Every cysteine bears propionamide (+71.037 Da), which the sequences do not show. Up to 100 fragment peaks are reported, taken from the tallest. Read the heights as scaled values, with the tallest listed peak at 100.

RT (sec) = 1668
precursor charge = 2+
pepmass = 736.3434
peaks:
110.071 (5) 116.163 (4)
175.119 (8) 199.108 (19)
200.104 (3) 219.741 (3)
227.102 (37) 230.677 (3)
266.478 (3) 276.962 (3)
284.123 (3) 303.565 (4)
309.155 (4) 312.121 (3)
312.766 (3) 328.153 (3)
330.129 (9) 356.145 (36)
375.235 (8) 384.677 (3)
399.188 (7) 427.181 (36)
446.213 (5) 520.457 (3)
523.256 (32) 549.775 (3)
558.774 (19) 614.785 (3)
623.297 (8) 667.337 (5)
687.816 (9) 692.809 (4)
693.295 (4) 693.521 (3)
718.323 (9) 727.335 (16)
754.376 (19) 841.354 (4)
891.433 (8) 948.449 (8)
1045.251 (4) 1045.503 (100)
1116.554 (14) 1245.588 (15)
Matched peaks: y1 = 175.119, y3 = 375.235, y5 = 667.337, y6 = 754.376, y7 = 891.433, y7^2+ = 446.213, y8 = 948.449, y9 = 1045.503, y9^2+ = 523.256, y10 = 1116.554, y10^2+ = 558.774, y11 = 1245.588, y11^2+ = 623.297, y12^2+ = 687.816, b2 = 227.102, b3 = 356.145, b4 = 427.181, b7 = 718.323, y10-18^2+ = 549.775, y11-17^2+ = 614.785, a2 = 199.108, a3 = 328.153, a4 = 399.188, precursor-18^2+ = 727.335, internal-EEA-18 = 312.121, internal-EEA = 330.129, imm H = 110.071
Suggested sequence: PEEAPGHSYESLR (confident, 99%)
Modifications: none
Formula: C63H94N18O23
Monoisotopic mass: 1470.6739 Da
Protein match: Delta(3,5)-Delta(2,4)-dienoyl-CoA isomerase, mitochondrial (ECH1, A0A3Q1LZE5)
Protein positions: 111-123
Neutral mass: 1470.672 Da
Specificity: one end was not made by the enzyme
Residues the ladder does not order: Y9-E10, S11-L12

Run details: The specimen is from Bos taurus. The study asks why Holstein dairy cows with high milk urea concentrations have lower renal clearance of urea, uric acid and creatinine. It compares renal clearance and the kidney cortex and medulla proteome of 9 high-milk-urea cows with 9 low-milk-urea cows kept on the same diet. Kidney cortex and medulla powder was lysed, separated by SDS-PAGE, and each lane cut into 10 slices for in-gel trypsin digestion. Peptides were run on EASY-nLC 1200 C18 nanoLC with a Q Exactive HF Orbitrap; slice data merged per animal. Sample details: strain: German Holstein; material: kidney cortex and medulla; medium: total mixed ration, 15% crude protein. Digest: trypsin. Tandem mass spectra were obtained on Q Exactive HF.